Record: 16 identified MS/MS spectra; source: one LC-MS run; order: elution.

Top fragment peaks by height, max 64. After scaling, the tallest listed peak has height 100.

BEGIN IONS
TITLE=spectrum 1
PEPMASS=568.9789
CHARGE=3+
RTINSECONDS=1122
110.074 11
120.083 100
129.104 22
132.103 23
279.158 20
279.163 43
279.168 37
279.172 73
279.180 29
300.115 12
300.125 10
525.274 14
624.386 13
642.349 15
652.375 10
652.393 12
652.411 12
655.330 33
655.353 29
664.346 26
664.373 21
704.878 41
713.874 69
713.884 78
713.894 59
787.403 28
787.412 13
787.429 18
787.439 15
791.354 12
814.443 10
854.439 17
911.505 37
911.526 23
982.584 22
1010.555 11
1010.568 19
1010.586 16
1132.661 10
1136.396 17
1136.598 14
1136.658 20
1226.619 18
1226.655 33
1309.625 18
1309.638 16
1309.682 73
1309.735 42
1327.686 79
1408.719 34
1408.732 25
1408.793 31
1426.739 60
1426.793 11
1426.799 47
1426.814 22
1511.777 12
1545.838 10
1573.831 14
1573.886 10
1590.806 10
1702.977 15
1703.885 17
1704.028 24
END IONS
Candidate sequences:
1. RNGKPVTTGVSETVFL - 90%
What each peak is:
- 132.103: y1
- 279.172: y2
- 652.393: b6
- 911.505: b9
- 1010.568: b10
- 1226.655: b12
- 1327.686: b13
- 664.346: b13(2+)
- 1426.739: b14
- 713.884: b14(2+)
- 1573.831: b15
- 787.412: b15(2+)
- 1309.682: b13-H2O
- 655.353: b13-H2O(2+)
- 1408.732: b14-H2O
- 704.878: b14-H2O(2+)
- 982.584: a10
- 1545.838: a15
- 120.083: Imm-F

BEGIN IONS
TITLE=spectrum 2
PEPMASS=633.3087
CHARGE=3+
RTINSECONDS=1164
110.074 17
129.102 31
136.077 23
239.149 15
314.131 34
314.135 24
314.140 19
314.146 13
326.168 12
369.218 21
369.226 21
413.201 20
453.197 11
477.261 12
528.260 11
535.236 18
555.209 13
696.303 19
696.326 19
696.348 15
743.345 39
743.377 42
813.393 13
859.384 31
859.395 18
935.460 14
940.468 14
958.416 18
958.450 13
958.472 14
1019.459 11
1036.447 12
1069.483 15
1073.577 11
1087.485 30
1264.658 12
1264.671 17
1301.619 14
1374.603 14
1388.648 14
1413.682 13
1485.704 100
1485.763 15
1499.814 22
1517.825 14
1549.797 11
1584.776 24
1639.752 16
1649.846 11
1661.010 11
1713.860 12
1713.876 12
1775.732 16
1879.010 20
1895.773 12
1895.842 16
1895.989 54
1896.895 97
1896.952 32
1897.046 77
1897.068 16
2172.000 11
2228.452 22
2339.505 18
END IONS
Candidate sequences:
1. SPEVPSTLEVYSCHPPR - 99%
What each peak is:
- 369.226: y3
- 696.326: y6
- 859.384: y7
- 958.450: y8
- 1087.485: y9
- 1301.619: y11
- 1388.648: y12
- 1485.704: y13
- 1584.776: y14
- 1713.860: y15
- 314.135: b3
- 413.201: b4
- 940.468: b9
- 1069.483: y9-H2O
- 1374.603: b13-H2O
- 326.168: internal PEV
- 528.260: internal PSTLE
- 110.074: Imm-H
- 136.077: Imm-Y

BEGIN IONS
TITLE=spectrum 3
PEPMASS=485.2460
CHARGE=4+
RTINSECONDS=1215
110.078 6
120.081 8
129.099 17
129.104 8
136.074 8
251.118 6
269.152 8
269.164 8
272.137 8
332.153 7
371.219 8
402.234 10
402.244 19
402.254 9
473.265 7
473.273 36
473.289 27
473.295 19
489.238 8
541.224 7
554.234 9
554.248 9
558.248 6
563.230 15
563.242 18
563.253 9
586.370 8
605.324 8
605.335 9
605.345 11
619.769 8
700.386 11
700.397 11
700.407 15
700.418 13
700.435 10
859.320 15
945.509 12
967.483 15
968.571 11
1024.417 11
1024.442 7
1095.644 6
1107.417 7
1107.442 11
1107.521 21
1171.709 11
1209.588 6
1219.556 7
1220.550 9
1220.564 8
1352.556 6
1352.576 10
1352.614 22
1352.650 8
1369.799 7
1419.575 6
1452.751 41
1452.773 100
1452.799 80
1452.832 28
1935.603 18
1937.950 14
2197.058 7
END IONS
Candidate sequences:
1. MPHHDASTFTINIALNR - 90%
What each peak is:
- 402.244: y3
- 473.289: y4
- 586.370: y5
- 700.407: y6
- 1024.442: b9
- 563.242: b10(2+)
- 1352.614: b12
- 489.238: b13(3+)
- 272.137: y2-NH3
- 554.234: b10-H2O(2+)
- 1220.550: b11-H2O
- 120.081: Imm-F

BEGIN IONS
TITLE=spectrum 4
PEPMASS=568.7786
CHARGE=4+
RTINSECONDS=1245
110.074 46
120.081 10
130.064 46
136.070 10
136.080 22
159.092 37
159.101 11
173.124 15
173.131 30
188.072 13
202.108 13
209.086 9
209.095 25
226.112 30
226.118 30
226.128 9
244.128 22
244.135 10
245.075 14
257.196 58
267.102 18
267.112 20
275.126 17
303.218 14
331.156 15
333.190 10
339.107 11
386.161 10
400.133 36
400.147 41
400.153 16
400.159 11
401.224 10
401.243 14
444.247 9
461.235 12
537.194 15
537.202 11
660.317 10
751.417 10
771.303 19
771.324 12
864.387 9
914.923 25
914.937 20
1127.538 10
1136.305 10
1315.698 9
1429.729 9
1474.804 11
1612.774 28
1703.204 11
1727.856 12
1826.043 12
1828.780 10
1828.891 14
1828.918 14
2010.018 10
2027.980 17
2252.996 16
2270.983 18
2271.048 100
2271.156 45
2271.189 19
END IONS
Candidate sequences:
1. DKSITDSTVRVIWAYHHED - 99%
What each peak is:
- 400.147: y3
- 537.202: y4
- 771.303: y6
- 386.161: y6(2+)
- 1612.774: y13
- 1828.891: y15
- 914.937: y15(2+)
- 244.128: b2
- 331.156: b3
- 444.247: b4
- 660.317: b6
- 1315.698: b12
- 751.417: b13(2+)
- 2010.018: b17
- 245.075: y2-H2O
- 226.118: b2-H2O
- 110.074: Imm-H
- 159.092: Imm-W

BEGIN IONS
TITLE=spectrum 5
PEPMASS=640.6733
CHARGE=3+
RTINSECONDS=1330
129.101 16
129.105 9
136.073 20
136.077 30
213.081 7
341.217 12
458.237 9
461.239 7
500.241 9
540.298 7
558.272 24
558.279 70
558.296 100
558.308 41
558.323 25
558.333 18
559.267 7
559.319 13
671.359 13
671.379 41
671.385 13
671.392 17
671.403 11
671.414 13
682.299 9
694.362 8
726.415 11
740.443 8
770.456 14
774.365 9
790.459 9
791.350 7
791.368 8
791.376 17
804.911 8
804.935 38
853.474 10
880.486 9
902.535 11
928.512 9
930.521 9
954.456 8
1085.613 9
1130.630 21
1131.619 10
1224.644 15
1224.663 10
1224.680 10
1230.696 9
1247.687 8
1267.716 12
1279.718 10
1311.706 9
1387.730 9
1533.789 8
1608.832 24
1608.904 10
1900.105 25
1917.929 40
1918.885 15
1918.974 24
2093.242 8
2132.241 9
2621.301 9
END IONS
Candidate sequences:
1. DPVPSLSPATTGALISHEK - 90%
What each peak is:
- 500.241: y4
- 726.415: y6
- 1224.663: y12
- 1311.706: y13
- 1608.832: y16
- 804.935: y16(2+)
- 129.101: y1-H2O

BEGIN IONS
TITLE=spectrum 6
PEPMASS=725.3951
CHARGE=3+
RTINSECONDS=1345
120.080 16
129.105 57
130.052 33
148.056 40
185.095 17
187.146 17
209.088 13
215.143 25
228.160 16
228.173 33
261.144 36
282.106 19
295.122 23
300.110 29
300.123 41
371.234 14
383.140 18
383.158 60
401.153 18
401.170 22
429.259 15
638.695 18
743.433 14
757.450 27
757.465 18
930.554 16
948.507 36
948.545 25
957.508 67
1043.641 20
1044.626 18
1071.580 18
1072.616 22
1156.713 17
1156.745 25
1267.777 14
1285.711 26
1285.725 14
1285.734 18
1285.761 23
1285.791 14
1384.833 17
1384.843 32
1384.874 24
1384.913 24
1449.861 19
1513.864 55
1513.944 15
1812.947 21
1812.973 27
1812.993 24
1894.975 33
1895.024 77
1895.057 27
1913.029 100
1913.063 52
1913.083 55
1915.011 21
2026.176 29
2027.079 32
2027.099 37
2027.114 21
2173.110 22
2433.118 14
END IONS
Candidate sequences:
1. VKTLTGKTITLEVEPSDTIE - 90%
What each peak is:
- 261.144: y2
- 228.173: b2
- 1043.641: b10
- 1156.745: b11
- 1285.761: b12
- 1384.843: b13
- 1513.864: b14
- 757.450: b14(2+)
- 1812.993: b17
- 957.508: b18(2+)
- 2027.114: b19
- 130.052: y1-H2O
- 1267.777: b12-H2O
- 948.507: b18-H2O(2+)

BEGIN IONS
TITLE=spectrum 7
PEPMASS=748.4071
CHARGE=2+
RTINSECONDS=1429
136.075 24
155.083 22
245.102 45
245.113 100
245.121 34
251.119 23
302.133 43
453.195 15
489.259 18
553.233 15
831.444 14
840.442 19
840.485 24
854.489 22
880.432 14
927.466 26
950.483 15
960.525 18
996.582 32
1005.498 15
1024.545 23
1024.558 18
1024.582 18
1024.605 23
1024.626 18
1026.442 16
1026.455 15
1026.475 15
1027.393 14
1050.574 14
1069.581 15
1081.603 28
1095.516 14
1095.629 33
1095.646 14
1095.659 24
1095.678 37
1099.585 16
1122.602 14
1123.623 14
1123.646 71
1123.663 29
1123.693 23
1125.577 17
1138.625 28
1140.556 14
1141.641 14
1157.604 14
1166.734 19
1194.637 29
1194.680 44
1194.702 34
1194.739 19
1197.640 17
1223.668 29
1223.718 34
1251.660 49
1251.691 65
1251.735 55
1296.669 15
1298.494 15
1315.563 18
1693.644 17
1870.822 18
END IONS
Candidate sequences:
1. IGPSTIRDLAVAGPE - 90%
What each peak is:
- 245.113: y2
- 302.133: y3
- 1141.641: y11
- 840.442: b8
- 1024.582: b10
- 1123.646: b11
- 1194.680: b12
- 1251.691: b13
- 1123.623: y11-H2O
- 996.582: a10
- 1095.646: a11

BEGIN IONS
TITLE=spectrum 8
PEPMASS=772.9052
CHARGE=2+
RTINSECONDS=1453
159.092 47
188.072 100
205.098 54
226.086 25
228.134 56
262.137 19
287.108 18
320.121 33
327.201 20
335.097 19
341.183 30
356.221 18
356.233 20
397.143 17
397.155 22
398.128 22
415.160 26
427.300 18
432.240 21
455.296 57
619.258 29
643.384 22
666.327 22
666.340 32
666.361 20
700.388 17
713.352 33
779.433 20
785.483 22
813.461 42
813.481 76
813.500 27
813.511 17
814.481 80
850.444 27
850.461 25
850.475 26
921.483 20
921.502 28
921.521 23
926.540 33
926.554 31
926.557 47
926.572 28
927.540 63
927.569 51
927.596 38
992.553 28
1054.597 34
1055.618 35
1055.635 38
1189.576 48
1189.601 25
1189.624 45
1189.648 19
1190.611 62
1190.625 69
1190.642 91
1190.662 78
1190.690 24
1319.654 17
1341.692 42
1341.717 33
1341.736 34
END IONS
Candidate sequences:
1. KAGVVSTGLIQNGDW - 99%
What each peak is:
- 205.098: y1
- 320.121: y2
- 619.258: y5
- 1189.576: y11
- 356.233: b4
- 455.296: b5
- 643.384: b7
- 700.388: b8
- 813.481: b9
- 926.572: b10
- 427.300: a5
- 159.092: Imm-W

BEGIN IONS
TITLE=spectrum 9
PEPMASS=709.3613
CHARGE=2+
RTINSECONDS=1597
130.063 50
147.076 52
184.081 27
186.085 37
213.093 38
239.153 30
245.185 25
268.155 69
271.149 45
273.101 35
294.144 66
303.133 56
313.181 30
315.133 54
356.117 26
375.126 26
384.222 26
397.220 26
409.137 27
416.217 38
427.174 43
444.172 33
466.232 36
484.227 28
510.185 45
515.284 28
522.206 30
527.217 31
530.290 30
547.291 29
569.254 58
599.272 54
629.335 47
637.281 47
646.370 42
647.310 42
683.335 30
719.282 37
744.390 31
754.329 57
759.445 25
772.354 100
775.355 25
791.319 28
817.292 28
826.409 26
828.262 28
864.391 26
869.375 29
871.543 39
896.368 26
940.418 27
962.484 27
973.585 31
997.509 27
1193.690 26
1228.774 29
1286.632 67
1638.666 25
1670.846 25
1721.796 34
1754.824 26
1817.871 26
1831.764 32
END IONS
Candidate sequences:
1. GQEETAGVVSTNLI - 90%
What each peak is:
- 245.185: y2
- 646.370: y6
- 186.085: b2
- 315.133: b3
- 444.172: b4
- 772.354: b8
- 1286.632: b13
- 530.290: y5-NH3
- 527.217: b5-H2O
- 754.329: b8-H2O

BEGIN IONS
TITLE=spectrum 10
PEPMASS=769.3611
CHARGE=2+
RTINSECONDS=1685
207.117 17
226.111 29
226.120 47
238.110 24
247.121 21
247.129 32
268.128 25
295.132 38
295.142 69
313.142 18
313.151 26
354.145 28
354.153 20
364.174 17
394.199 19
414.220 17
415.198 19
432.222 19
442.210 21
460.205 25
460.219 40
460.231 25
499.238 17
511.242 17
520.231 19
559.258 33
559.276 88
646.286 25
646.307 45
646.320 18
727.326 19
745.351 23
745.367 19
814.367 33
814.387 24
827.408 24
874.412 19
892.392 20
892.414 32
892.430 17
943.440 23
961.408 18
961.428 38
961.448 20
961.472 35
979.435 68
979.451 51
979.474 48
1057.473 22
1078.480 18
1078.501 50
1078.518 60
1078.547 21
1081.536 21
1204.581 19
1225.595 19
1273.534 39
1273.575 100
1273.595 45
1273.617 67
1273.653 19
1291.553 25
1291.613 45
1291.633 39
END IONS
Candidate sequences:
1. GPASFPSTFSPAGSVE - 99%
What each peak is:
- 247.129: y2
- 559.276: y6
- 646.307: y7
- 1078.501: y11
- 1225.595: y12
- 226.120: b3
- 313.151: b4
- 460.219: b5
- 745.351: b8
- 892.414: b9
- 979.451: b10
- 1204.581: b13
- 1291.613: b14
- 295.142: b4-H2O
- 442.210: b5-H2O
- 874.412: b9-H2O
- 961.448: b10-H2O
- 1273.575: b14-H2O
- 432.222: a5

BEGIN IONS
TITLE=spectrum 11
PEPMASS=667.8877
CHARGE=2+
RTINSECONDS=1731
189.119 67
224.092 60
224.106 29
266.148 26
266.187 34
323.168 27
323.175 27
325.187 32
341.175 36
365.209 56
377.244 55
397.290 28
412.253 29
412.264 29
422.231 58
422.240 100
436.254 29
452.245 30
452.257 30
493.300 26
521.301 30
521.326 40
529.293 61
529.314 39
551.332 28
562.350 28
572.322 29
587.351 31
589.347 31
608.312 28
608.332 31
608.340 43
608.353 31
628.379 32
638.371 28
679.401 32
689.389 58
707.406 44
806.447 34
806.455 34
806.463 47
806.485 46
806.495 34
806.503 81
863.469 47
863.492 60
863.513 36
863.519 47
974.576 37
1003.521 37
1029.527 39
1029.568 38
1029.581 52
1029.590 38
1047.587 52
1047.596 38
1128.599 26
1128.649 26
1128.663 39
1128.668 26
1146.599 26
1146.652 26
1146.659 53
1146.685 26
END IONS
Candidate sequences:
1. GPPVASVVVGPSVVA - 98%
What each peak is:
- 529.293: y6
- 422.240: b5
- 608.340: b7
- 707.406: b8
- 806.485: b9
- 863.492: b10
- 1047.587: b12
- 1146.652: b13
- 689.389: b8-H2O
- 1029.568: b12-H2O
- 1128.649: b13-H2O

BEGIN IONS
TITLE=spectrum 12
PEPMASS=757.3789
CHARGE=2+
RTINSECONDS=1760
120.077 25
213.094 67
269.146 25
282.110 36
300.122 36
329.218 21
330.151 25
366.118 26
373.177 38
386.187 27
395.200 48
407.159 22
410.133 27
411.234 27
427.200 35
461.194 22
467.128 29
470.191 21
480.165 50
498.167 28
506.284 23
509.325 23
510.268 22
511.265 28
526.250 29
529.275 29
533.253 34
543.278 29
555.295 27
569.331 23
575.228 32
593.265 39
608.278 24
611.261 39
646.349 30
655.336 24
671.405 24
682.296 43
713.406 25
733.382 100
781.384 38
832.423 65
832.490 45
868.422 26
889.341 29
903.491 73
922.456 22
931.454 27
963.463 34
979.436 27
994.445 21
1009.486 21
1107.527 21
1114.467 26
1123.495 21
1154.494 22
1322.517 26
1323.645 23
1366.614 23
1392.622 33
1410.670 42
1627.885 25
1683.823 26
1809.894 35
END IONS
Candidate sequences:
1. [Gln->pyro-Glu]-QSPDSLAVSLGERAT - 90%
What each peak is:
- 646.349: y6
- 733.382: y7
- 903.491: y9
- 611.261: b6
- 682.296: b7
- 781.384: b8
- 868.422: b9
- 1323.645: b13
- 480.165: b5-H2O
- 593.265: b6-H2O
- 963.463: b10-H2O

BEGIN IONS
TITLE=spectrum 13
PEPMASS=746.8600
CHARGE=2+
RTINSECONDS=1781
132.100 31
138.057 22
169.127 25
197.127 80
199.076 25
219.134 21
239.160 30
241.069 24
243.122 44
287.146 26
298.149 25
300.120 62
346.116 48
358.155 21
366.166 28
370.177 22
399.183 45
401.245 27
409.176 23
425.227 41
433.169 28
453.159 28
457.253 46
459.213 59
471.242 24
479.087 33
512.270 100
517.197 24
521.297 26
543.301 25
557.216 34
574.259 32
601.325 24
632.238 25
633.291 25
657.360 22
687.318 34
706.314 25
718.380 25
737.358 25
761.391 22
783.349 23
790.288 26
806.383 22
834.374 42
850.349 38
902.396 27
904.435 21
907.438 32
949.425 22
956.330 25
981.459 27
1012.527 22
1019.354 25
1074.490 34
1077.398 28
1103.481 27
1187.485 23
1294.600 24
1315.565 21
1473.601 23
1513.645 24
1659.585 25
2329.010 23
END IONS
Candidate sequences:
1. SDPVIFQTQSEEL - 99%
What each peak is:
- 132.100: y1
- 706.314: y6
- 834.374: y7
- 981.459: y8
- 300.120: b3
- 399.183: b4
- 512.270: b5
- 459.213: y4-H2O

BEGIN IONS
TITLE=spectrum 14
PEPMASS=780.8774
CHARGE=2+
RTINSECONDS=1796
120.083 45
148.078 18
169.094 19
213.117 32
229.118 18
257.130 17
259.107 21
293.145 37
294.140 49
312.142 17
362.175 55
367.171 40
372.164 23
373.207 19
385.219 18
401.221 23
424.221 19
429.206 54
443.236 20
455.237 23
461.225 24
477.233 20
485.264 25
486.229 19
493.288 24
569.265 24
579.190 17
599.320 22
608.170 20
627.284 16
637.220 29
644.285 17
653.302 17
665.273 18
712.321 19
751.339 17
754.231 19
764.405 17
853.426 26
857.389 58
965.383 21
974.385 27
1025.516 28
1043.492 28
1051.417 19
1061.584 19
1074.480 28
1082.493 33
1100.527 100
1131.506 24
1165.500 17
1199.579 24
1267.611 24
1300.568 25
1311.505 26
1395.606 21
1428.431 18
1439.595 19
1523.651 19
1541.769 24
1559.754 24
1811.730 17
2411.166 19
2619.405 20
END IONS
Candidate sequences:
1. DVFVGSVEELSAAHT - 90%
What each peak is:
- 486.229: y5
- 599.320: y6
- 857.389: y8
- 429.206: y8(2+)
- 1043.492: y10
- 1100.527: y11
- 1199.579: y12
- 362.175: b3
- 1082.493: y11-H2O
- 443.236: b4-H2O
- 367.171: internal SAAH
- 120.083: Imm-F

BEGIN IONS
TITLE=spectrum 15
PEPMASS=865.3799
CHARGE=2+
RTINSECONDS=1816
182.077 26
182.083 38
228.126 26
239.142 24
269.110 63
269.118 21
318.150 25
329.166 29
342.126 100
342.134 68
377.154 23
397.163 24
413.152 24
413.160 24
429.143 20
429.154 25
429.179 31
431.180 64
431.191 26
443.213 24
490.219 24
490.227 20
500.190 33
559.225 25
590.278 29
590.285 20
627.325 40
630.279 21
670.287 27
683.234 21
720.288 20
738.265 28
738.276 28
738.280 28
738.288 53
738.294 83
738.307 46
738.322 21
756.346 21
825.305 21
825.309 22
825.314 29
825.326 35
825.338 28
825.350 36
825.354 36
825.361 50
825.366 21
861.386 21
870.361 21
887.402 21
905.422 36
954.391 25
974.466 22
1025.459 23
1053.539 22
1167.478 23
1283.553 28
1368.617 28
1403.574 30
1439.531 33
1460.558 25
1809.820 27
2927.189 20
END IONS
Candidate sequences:
1. SQLNFDSISPEDAGSY - 90%
What each peak is:
- 182.083: y1
- 269.110: y2
- 738.294: y7
- 825.326: y8
- 1025.459: y10
- 590.285: b5
- 905.422: b8
- 720.288: y7-H2O
- 974.466: b9-H2O

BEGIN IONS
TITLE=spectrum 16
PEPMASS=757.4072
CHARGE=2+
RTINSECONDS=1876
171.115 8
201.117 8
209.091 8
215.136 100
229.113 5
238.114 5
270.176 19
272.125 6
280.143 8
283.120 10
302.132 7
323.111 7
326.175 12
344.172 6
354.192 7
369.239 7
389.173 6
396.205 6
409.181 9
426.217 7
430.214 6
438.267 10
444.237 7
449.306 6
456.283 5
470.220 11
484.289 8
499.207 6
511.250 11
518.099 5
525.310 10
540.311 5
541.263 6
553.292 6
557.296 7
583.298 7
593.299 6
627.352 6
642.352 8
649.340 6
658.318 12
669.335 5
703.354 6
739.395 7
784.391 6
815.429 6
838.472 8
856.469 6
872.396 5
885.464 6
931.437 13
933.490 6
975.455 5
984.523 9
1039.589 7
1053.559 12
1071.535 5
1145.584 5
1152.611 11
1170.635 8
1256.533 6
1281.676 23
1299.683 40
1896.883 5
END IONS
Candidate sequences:
1. GLVVSSVDVQSVEPV - 99%
What each peak is:
- 215.136: y2
- 1145.584: y11
- 171.115: b2
- 270.176: b3
- 456.283: b5
- 856.469: b9
- 984.523: b10
- 1170.635: b12
- 1299.683: b13
- 326.175: y3-H2O
- 438.267: b5-H2O
- 525.310: b6-H2O
- 739.395: b8-H2O
- 838.472: b9-H2O
- 1053.559: b11-H2O
- 1152.611: b12-H2O
- 1281.676: b13-H2O
- 302.132: internal SVD

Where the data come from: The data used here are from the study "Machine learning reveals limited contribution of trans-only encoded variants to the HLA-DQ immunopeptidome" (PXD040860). Species of origin: Homo sapiens. HLA-DQ affinity purification with SPVL3 antibody from cell pellets, acid elution, offline C18 RP-HPLC fractionation at pH 2 (2-min fractions), with iRT peptides added; nanoLC C18 gradient, TripleTOF 5600, positive mode IDA with CID. Recorded for this sample: run type: fraction series; strain: IHW09052; material: HLA-homozygous B lymphoblastoid cells; medium: RPMI with 15% fetal bovine serum and sodium pyruvate; extract: HLA-DQ-bound peptides (SPVL3 antibody affinity eluate); fraction: RP-HPLC fraction 22. The workflow contained no protease digestion step. Instrument of acquisition: TripleTOF 5600.